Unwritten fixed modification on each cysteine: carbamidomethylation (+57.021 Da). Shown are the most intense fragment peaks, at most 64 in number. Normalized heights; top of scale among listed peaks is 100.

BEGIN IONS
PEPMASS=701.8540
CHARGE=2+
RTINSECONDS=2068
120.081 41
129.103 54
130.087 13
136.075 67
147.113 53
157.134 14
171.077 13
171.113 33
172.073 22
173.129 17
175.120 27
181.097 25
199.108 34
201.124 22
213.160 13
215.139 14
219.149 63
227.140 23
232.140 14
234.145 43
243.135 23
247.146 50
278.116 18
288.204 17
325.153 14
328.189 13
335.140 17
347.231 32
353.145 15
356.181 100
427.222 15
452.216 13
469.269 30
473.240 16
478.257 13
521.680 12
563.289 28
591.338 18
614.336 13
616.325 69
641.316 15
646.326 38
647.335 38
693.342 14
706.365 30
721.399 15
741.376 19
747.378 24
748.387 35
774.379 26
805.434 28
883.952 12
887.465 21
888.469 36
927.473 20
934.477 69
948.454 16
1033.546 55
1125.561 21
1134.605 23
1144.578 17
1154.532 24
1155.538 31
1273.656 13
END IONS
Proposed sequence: unidentified
Measured neutral mass: 1401.693 Da

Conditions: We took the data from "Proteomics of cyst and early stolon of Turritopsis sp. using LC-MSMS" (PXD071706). The sample was digested using trypsin. Instrument and fragmentation method: LTQ Orbitrap, HCD.